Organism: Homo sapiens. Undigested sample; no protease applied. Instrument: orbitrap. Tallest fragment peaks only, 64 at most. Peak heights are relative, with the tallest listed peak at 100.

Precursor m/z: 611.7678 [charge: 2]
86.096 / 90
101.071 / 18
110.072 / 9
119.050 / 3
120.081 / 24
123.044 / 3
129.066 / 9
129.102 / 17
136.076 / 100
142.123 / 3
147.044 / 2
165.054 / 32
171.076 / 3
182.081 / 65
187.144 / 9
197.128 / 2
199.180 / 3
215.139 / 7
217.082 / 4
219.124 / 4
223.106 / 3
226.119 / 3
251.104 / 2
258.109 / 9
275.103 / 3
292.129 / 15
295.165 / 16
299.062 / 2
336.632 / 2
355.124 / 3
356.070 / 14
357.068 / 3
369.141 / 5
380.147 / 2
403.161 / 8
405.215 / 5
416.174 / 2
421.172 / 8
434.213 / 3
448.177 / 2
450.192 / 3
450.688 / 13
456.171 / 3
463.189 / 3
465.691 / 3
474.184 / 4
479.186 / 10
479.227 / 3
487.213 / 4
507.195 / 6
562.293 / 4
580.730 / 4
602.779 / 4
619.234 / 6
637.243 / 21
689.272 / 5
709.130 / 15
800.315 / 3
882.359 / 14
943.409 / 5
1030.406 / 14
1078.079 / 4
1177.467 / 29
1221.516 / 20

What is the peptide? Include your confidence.
* YSEQEYQLY - almost certain

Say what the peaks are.
182.081 is y1, 295.165 is y2, 251.104 is b2, 380.147 is b3, 637.243 is b5, 800.315 is b6, 405.215 is y3-H2O, 619.234 is b5-H2O, 223.106 is a2, 217.082 is int(SE), 258.109 is int(EQ), 292.129 is int(YQ), 403.161 is int(QEY-H2O), 421.172 is int(QEY), 474.184 is int(SEQE), 86.096 is immonium L/I, 101.071 is immonium Q, 136.076 is immonium Y